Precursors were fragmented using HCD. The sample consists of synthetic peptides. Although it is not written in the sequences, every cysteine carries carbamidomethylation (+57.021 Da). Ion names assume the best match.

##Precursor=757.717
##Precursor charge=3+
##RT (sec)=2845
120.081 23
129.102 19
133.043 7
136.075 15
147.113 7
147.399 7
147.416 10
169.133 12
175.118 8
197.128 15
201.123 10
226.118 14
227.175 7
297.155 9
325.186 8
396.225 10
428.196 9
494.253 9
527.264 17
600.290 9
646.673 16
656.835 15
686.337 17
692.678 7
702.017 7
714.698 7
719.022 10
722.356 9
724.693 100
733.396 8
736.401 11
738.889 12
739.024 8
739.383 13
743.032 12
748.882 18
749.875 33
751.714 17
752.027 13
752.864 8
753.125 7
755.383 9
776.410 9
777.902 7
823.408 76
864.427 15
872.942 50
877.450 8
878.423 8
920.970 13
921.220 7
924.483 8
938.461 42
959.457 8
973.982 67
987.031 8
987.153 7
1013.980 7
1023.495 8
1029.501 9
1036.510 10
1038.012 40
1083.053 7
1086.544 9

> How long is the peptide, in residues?
It has 19 residues.

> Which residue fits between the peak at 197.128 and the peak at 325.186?
A difference of 128.058 is observed; it matches glutamine (Q), residue mass 128.059.

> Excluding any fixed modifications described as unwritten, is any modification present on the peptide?
The answer is no.

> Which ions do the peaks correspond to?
[(175.118, "y1"), (494.253, "y8²⁺"), (600.290, "y10²⁺"), (656.835, "y11²⁺"), (749.875, "y12²⁺"), (823.408, "y13²⁺"), (872.942, "y14²⁺"), (938.461, "y15²⁺"), (973.982, "y16²⁺"), (1038.012, "y17²⁺"), (1086.544, "y18²⁺"), (724.693, "y18³⁺"), (197.128, "b2"), (325.186, "b3"), (396.225, "b4"), (527.264, "b5"), (878.423, "b15²⁺"), (864.427, "y14-NH3²⁺"), (1029.501, "y17-NH3²⁺"), (755.383, "b7-H2O"), (169.133, "a2"), (751.714, "p-H2O³⁺"), (226.118, "int PQ"), (297.155, "int PQA"), (428.196, "int PQAM"), (120.081, "imm. F")]

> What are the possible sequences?
VPQAMVFWLPDEDRANVQR
Confidence: firm, 99%